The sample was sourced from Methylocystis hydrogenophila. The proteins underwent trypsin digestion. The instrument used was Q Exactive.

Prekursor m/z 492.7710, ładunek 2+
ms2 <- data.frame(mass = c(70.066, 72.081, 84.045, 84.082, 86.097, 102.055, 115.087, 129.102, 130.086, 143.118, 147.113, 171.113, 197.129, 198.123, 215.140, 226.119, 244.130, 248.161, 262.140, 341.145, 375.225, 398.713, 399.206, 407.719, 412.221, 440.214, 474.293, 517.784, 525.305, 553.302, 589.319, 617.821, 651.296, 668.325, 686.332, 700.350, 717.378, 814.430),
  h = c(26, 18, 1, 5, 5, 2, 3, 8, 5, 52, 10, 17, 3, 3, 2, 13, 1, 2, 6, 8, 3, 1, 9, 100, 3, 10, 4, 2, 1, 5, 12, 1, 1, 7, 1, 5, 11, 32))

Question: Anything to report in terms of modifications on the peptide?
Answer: None to report.

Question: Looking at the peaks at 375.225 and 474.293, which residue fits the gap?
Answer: Gap: 99.068 | Match: valine (V) | Residue mass: 99.068

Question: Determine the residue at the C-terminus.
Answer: Lysine, K.

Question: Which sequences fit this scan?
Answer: AVPQDVLDK
Certainty: almost certain, 99%

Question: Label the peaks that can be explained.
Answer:
* 70.066 = P immonium
* 72.081 = V immonium
* 84.045 = Q-NH3 immonium
* 84.082 = K-NH3 immonium
* 86.097 = L/I immonium
* 129.102 = y1-H2O
* 130.086 = y1-NH3
* 143.118 = a2
* 147.113 = y1
* 171.113 = b2
* 197.129 = VP internal
* 198.123 = PQ-CO internal
* 226.119 = PQ internal
* 244.130 = y2-H2O
* 262.140 = y2
* 341.145 = PQD internal
* 375.225 = y3
* 398.713 = y7-H2O^2+
* 399.206 = y7-NH3^2+
* 407.719 = y7^2+
* 440.214 = VPQD internal
* 474.293 = y4
* 553.302 = PQDVL internal
* 589.319 = y5
* 668.325 = PQDVLD internal
* 700.350 = y6-NH3
* 717.378 = y6
* 814.430 = y7

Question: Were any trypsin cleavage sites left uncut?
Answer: No site was missed.

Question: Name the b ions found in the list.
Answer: b2.

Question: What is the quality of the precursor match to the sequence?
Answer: Error in ppm: -1.3 (calculated m/z 492.7717).